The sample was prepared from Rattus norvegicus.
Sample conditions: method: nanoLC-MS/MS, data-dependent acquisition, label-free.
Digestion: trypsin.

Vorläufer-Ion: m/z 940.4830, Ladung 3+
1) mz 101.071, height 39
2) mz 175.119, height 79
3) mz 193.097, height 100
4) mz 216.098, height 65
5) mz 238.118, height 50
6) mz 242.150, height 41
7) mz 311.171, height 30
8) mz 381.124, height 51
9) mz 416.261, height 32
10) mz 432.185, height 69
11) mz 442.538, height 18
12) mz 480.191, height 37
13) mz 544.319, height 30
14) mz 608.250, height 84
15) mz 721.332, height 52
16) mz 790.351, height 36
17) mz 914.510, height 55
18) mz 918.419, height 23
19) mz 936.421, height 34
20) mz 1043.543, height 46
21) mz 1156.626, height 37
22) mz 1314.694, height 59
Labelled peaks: 175.119: y1 | 416.261: y3 | 544.319: y4 | 914.510: y7 | 1043.543: y8 | 1156.626: y9 | 1314.694: y11 | 381.124: b2 | 480.191: b3 | 608.250: b4 | 721.332: b5 | 936.421: b7 | 790.351: b6-18 | 918.419: b7-18 | 193.097: a1 | 216.098: internal SQ | 242.150: internal QL | 101.071: immonium Q
Candidates:
- [+57.0215]-YC[+57.0215]VQLSQIQSQISALEEQLQQIR: 0.90
Modifications: carbamidomethylation on the N-terminus and carbamidomethylation on C2 | Intensity explained: 84% | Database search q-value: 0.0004 | From protein: Keratin, type I cytoskeletal 10 (Krt10, Q6IFW6) | Protein positions: 399-421 | Species: Rattus norvegicus | Precursor neutral mass: 2818.427 Da | Residues the ladder does not order: Y1-C2, S6-Q7, I8-I12, S13-A14, E17-L19, Q21-I22